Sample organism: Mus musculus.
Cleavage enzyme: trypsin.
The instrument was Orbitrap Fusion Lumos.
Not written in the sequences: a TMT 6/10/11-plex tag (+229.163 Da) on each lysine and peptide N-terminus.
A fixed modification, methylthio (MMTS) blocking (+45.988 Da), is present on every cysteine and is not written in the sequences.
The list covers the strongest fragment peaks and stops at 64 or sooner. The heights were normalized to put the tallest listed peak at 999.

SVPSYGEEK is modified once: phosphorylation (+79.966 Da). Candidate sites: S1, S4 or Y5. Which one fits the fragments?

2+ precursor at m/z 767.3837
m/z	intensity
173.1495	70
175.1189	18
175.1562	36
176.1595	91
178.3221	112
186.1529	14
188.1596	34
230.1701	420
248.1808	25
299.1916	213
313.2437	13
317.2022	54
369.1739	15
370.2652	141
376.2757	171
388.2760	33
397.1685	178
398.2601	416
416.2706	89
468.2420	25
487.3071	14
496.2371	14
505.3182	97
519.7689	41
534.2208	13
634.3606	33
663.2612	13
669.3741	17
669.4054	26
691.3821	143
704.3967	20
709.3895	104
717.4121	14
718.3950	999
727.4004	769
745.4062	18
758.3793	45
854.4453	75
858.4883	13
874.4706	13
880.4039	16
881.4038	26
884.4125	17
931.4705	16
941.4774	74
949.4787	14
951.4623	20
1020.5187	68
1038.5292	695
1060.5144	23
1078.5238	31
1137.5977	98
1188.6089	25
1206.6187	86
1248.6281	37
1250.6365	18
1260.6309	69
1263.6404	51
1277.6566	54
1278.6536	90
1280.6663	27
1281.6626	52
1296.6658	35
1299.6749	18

b1 at 397.1685, y7 at 1038.5292 and y8 at 1137.5977 can be explained by S1 but not by S4. b1 at 397.1685, y7 at 1038.5292 and y8 at 1137.5977 will fit S1 but will not fit Y5. The modification is located at S1, i.e. S(+79.97)VPSYGEEK.

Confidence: 0.99
Annotation:
718.3950 → parent-H3PO4^2
1038.5292 → y7
230.1701 → cleaved tag
398.2601 → b2-H3PO4
397.1685 → b1
376.2757 → y1
691.3821 → y4
1137.5977 → y8
505.3182 → y2
854.4453 → y5
941.4774 → y6
1020.5187 → y7-H2O
758.3793 → parent-H2O^2
519.7689 → y7^2
634.3606 → y3
468.2420 → a2
1060.5144 → b8-H3PO4
745.4062 → b5-H3PO4
931.4705 → b7-H3PO4
369.1739 → a1
496.2371 → b2
487.3071 → y2-H2O
534.2208 → int(PSYGE)
663.2612 → int(PSYGEE)